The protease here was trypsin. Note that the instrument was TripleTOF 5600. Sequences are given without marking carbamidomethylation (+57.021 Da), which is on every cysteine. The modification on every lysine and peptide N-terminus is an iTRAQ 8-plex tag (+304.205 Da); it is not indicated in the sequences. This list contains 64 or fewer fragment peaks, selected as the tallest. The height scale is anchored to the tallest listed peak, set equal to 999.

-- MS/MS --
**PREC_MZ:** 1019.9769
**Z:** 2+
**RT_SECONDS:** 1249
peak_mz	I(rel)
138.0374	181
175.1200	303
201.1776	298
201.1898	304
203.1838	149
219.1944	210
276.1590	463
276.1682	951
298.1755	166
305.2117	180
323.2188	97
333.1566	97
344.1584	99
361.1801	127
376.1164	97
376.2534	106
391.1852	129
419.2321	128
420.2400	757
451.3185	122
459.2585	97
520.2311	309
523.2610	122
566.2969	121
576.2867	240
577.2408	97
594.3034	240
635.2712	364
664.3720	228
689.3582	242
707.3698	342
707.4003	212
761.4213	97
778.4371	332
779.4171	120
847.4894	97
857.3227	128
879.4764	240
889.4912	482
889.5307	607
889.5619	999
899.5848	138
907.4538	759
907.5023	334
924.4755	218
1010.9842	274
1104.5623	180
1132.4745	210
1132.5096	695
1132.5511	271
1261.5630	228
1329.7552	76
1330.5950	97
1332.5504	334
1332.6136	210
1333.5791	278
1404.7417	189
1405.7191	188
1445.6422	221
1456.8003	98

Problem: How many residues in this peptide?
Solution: The peptide has 15 residues.

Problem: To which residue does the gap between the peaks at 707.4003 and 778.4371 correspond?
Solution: The match is alanine (A): gap 71.0368, residue mass 71.0371.

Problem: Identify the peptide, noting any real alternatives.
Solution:
#1 DSSIAEPVWDDEDTR	very high, 99%

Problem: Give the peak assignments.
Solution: y1 175.1200; y2 276.1682; y4 520.2311; y5 635.2712; y9 1132.4745; y11 1332.5504; y12 1445.6422; b1 420.2400; b3 594.3034; b4 707.4003; b5 778.4371; b6 907.4538; b3-H2O 576.2867; a6 879.4764; precursor-H2O^2 1010.9842; tag ion 305.2117